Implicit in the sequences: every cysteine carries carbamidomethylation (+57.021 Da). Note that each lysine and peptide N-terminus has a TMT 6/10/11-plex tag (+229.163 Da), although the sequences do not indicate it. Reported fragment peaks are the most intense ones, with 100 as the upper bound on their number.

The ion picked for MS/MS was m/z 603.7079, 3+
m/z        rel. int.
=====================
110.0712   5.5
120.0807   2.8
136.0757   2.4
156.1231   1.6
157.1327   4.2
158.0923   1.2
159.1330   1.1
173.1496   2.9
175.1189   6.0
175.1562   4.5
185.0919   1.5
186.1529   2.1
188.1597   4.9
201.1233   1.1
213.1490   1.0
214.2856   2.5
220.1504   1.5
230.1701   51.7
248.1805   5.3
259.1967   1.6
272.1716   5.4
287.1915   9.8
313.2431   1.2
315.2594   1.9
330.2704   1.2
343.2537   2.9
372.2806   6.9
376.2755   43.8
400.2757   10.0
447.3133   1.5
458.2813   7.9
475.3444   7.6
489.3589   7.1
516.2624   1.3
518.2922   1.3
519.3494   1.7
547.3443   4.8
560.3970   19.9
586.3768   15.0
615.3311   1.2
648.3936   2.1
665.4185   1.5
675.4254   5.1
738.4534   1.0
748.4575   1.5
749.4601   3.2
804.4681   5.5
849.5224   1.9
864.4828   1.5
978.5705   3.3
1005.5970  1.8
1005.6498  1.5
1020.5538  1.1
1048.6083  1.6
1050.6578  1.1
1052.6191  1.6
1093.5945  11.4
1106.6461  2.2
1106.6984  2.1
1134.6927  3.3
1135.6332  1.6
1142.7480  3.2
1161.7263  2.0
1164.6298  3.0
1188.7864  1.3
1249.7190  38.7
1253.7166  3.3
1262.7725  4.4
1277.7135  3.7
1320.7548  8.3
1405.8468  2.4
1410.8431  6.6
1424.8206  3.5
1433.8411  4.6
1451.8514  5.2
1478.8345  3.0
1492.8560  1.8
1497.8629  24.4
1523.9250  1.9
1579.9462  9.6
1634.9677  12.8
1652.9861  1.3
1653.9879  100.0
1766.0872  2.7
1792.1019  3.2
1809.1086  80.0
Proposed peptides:
1. GIFTKEDALK, 99%
Theoretical neutral mass: 1808.1016 Da
Precursor mass error: +0.1 ppm
Intensity explained: 50%
Bonds covered: 9 of 9
Neutral mass: 1808.102 Da
Order not fixed by the main ion series: none
Peak identities: 120.0807 imm. F, 230.1701 whole tag, 259.1967 a1, 287.1915 b1, 372.2806 a2, 376.2755 y1, 400.2757 b2, 489.3589 y2, 519.3494 a3, 547.3443 b3, 560.3970 y3, 648.3936 b4, 675.4254 y4, 804.4681 y5, 1005.6498 b5, 1106.6984 a6, 1134.6927 b6, 1161.7263 y6, 1249.7190 b7, 1262.7725 y7, 1320.7548 b8, 1405.8468 a9, 1433.8411 b9, 1809.1086 p

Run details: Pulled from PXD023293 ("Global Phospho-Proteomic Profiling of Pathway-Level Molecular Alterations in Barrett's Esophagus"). The biological source of the sample is Homo sapiens. Digestion protease: trypsin. Which instrument? Q Exactive HF-X. Fragment m/z values are singly charged equivalents where a charge could be assigned, and as recorded otherwise.